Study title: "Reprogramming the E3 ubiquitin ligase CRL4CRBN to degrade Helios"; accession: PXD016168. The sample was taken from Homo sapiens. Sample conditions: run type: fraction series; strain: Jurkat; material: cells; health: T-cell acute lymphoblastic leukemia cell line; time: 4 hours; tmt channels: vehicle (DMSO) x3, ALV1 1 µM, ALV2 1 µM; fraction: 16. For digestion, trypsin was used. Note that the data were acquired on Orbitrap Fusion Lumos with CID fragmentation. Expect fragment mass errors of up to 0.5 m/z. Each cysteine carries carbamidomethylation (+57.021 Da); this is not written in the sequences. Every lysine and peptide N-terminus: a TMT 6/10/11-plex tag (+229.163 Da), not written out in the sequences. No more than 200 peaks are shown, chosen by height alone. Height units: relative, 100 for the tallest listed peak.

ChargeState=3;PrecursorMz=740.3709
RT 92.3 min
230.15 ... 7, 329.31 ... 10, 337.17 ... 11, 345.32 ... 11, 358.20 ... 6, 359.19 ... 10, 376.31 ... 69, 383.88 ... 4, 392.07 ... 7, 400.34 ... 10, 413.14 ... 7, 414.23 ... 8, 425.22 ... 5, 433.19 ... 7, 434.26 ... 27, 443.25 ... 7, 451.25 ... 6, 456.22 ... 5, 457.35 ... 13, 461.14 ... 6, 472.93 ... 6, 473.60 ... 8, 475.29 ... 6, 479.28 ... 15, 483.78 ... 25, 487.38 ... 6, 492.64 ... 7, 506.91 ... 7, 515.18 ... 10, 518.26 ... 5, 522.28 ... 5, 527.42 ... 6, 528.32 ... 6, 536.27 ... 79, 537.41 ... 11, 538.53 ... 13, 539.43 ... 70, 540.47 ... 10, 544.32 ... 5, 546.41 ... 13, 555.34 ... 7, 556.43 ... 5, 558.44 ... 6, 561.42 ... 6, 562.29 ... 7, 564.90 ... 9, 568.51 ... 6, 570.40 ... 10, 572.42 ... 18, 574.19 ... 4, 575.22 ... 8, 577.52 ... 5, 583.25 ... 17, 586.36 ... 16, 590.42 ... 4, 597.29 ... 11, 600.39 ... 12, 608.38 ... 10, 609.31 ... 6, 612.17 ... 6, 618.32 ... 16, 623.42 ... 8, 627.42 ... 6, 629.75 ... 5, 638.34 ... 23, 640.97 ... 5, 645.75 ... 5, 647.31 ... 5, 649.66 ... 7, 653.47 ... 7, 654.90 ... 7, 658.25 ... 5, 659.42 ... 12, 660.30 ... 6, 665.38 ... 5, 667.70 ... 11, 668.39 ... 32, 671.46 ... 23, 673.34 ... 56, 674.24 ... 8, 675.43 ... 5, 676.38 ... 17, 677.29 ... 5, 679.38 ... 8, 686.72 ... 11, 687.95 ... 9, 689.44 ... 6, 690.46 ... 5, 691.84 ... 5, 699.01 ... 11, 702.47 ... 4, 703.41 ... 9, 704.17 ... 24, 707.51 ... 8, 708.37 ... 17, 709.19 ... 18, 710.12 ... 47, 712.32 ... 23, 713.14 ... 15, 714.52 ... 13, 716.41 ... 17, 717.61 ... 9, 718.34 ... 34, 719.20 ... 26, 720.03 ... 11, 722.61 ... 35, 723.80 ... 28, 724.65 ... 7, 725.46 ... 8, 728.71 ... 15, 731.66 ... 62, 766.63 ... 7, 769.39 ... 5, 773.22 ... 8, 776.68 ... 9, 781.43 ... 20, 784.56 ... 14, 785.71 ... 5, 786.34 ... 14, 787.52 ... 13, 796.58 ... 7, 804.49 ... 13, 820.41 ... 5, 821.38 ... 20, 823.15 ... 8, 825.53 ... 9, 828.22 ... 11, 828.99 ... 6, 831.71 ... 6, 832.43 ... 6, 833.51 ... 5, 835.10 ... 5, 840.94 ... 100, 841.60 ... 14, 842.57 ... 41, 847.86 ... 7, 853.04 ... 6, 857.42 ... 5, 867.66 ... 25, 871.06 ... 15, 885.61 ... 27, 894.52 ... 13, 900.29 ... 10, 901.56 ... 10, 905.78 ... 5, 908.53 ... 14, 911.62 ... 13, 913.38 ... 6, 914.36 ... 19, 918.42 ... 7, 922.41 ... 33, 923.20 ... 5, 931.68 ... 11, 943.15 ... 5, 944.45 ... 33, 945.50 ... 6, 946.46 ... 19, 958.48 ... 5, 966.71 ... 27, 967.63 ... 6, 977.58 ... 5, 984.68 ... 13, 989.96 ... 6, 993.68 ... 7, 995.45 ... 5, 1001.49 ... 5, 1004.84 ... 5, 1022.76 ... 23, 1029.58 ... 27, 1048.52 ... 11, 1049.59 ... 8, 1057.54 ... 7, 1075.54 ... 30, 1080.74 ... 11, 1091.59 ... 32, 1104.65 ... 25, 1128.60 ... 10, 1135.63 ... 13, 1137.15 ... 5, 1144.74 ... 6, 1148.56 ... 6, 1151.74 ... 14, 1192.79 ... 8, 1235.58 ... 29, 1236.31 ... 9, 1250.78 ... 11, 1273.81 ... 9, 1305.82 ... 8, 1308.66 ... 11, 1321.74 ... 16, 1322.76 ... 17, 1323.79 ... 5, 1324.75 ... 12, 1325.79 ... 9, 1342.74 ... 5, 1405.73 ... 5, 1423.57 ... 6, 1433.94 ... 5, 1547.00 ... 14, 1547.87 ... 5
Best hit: QVLTLTVCECLHGSGCR
Confidence in the match: near certain, 98%
Calculated monoisotopic mass: 2218.0860 Da; Explained intensity: 22%; Protein: Desmoglein-2 (DSG2, Q14126); Taxon: Homo sapiens
Fragment assignments: 479.28 y4, 536.27 y5, 673.34 y6, 337.17 y6++, 786.34 y7, 946.46 y8, 1075.54 y9, 538.53 y9++, 1235.58 y10, 618.32 y10++, 718.34 y12++, 825.53 y14++, 931.68 y16++, 358.20 b1, 457.35 b2, 570.40 b3, 671.46 b4, 784.56 b5, 885.61 b6, 984.68 b7, 1144.74 b8, 1273.81 b9, 842.57 b12++, 871.06 b13++, 518.26 y5-H2O, 769.39 y7-NH3, 653.47 b4-H2O, 966.71 b7-H2O, 537.41 y5 M+1, 674.24 y6 M+1, 785.71 b5 M+1